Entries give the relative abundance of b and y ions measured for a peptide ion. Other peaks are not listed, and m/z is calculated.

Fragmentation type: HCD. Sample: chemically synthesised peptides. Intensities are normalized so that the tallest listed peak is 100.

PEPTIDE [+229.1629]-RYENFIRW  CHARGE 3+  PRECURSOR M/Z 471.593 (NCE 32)
193.639=17.0 = b1^2
205.097=26.0 = y1
339.692=26.0 = b3^2
361.198=43.0 = y2
396.714=41.0 = b4^2
470.248=100.0 = b5^2
474.282=63.0 = y3
526.790=54.0 = b6^2
621.351=53.0 = y4
678.377=17.0 = b3
735.394=59.0 = y5
864.436=14.0 = y6
939.489=27.0 = b5
1027.500=20.0 = y7

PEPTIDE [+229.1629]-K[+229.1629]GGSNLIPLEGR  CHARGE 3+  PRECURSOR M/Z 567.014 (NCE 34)
175.119=8.0 = y1
232.140=41.0 = y2
286.164=6.0 = y5^2
294.218=3.0 = b1^2
322.728=1.0 = b2^2
351.239=2.0 = b3^2
361.183=2.0 = y3
394.755=4.0 = b4^2
451.777=34.0 = b5^2
474.267=3.0 = y4
508.319=87.0 = b6^2
564.861=100.0 = b7^2
571.320=60.0 = y5
613.387=2.0 = b8^2
669.929=7.0 = b9^2
684.404=8.0 = y6
734.450=15.0 = b10^2
762.961=3.0 = b11^2
797.488=4.0 = y7
902.546=3.0 = b5
1015.630=4.0 = b6
1112.606=2.0 = y11
1128.714=4.0 = b7

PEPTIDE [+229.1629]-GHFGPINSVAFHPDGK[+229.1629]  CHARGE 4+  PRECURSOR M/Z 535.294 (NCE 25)
286.163=8.7 = b3^2
314.674=43.5 = b4^2
323.192=69.6 = y4^2
363.200=13.0 = b5^2
376.276=39.1 = y1
391.722=17.4 = y5^2
419.742=26.1 = b6^2
424.251=43.5 = b2
433.297=17.4 = y2
465.256=8.7 = y6^2
476.764=17.4 = b7^2
498.600=21.7 = b12^3
500.774=13.0 = y7^2
504.279=43.5 = y12^3
520.280=21.7 = b8^2
523.286=13.0 = y13^3
548.324=13.0 = y3
550.309=17.4 = y8^2
569.293=8.7 = b14^3
569.814=8.7 = b9^2
571.319=17.4 = b3
572.309=17.4 = y14^3
593.825=34.8 = y9^2
605.333=43.5 = b10^2
628.340=52.2 = b4
645.377=78.3 = y4
650.846=100.0 = y10^2
678.867=21.7 = b11^2
707.388=26.1 = y11^2
747.396=21.7 = b12^2
755.914=34.8 = y12^2
784.425=13.0 = y13^2
838.477=4.3 = b6
1356.726=4.3 = b11

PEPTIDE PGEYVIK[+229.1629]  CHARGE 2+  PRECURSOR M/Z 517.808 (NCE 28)
155.081=18.0 = b2
284.124=52.0 = b3
376.276=56.0 = y1
447.187=42.0 = b4
489.360=100.0 = y2
546.256=25.0 = b5
588.428=46.0 = y3
659.340=5.0 = b6
751.492=26.0 = y4
880.534=6.0 = y5
937.556=13.0 = y6

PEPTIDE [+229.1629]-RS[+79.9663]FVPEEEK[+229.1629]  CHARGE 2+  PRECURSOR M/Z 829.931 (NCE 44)
376.276=86.0 = y1
386.271=95.0 = b1
430.732=3.0 = y5^2
505.318=42.0 = y2
634.361=30.0 = y3
763.404=10.0 = y4
860.456=100.0 = y5
959.525=10.0 = y6
1106.593=6.0 = y7

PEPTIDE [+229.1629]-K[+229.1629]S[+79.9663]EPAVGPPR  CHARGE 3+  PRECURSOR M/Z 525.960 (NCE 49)
175.119=68.0 = y1
272.172=20.0 = y2
294.218=47.0 = b1^2
369.224=36.0 = y3
377.717=9.0 = b2^2
426.246=64.0 = y4
442.238=9.0 = b3^2
490.765=9.0 = b4^2
525.314=35.0 = y5
526.283=16.0 = b5^2
575.817=3.0 = b6^2
587.428=9.0 = b1
596.352=14.0 = y6
693.404=100.0 = y7
822.447=8.0 = y8
1150.627=3.0 = b6

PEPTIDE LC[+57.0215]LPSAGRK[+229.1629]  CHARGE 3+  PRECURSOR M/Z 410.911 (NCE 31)
274.122=20.0 = b2
374.237=3.0 = y5^2
376.276=8.0 = y1
422.764=100.0 = y6^2
479.306=84.0 = y7^2
559.321=76.0 = y8^2
747.467=1.0 = y5
844.520=5.0 = y6

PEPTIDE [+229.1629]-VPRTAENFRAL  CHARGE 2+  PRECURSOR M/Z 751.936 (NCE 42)
132.102=8.0 = y1
203.139=8.0 = y2
329.239=100.0 = b1
359.240=8.0 = y3
426.291=1.0 = b2
442.264=11.0 = b6^2
499.285=12.0 = b7^2
506.309=8.0 = y4
572.819=6.0 = b8^2
582.393=3.0 = b3
587.820=19.0 = y10^2
620.352=23.0 = y5
650.870=16.0 = b9^2
683.440=1.0 = b4
686.388=4.0 = b10^2
749.394=3.0 = y6
754.477=2.0 = b5
820.431=7.0 = y7
883.520=8.0 = b6
921.479=13.0 = y8
997.563=6.0 = b7
1144.631=7.0 = b8
1174.633=6.0 = y10

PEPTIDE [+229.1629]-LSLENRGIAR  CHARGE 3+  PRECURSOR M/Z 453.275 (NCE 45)
175.119=87.0 = y1
246.156=27.0 = y2
286.685=4.0 = y5^2
343.254=44.0 = b1
343.706=38.0 = y6^2
359.240=10.0 = y3
408.228=2.0 = y7^2
416.262=56.0 = y4
430.286=100.0 = b2
464.770=3.0 = y8^2
471.782=14.0 = b6^2
500.293=13.0 = b7^2
508.286=12.0 = y9^2
543.370=33.0 = b3
556.835=4.0 = b8^2
672.413=20.0 = b4
686.406=1.0 = y6
786.456=7.0 = b5
815.448=2.0 = y7
928.532=4.0 = y8
1015.564=1.0 = y9